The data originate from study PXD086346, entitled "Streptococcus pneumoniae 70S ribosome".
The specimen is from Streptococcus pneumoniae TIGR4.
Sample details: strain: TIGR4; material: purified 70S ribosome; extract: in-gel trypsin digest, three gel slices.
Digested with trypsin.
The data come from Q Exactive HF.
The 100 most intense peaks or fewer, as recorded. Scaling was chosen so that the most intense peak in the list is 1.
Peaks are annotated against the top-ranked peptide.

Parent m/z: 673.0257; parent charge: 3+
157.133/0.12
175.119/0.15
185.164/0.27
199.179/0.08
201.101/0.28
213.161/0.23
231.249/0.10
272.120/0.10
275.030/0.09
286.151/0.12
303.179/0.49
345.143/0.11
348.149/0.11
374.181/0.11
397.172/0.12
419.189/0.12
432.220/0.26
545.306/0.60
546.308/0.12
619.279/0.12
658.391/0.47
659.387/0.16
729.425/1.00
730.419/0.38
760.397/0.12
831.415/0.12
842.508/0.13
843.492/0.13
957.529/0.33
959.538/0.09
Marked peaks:
175.12 y1 +R
303.18 y2 +Q
432.22 y3 +E
545.31 y4 +I
658.39 y5 +I
729.43 y6 +A
842.51 y7 +I
957.53 y8 +D
213.16 b2 +VL
760.40 b7
831.42 b8 +A
286.15 y2-NH3
185.16 a2
345.14 TQD internal
419.19 AEFA internal
546.31 y4 M+1
Interpretation: VLAEFAEATQDIAIIEQR
Posterior probability: 0.99
Mass error: +1.2 ppm | Intensity explained: 70% | Bond coverage: 11 of 17 | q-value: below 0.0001 | Neutral mass: 2016.055 Da